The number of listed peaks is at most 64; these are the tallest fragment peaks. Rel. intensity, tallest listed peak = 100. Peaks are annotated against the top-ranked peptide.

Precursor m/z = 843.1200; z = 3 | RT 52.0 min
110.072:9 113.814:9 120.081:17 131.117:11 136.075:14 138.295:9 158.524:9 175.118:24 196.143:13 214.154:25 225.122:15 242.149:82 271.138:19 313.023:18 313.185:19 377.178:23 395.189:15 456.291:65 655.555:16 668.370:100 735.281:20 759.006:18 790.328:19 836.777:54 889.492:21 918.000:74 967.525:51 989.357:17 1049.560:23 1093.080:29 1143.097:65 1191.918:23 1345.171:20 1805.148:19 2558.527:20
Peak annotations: 175.12: y(1) | 456.29: y(4) | 668.37: y(6) | 889.49: y(16)++ | 918.00: y(17)++ | 967.53: y(18)++ | 1143.10: y(21)++ | 242.15: b(2) | 225.12: b(2)-NH3 | 214.15: a(2) | 836.78: prec-H2O+++ | 136.08: immonium Y
Proposed peptide: QLTSYVGSVRPLVTELDPDAPIR picked at isotope +1
P(correct): 0.90
Modifications: none
Elemental formula: C112H184N30O36
Calculated mass: 2525.3490 Da
Protein's organism: Homo sapiens

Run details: The sample was taken from Homo sapiens. Protease: trypsin. Fragmentation used: HCD.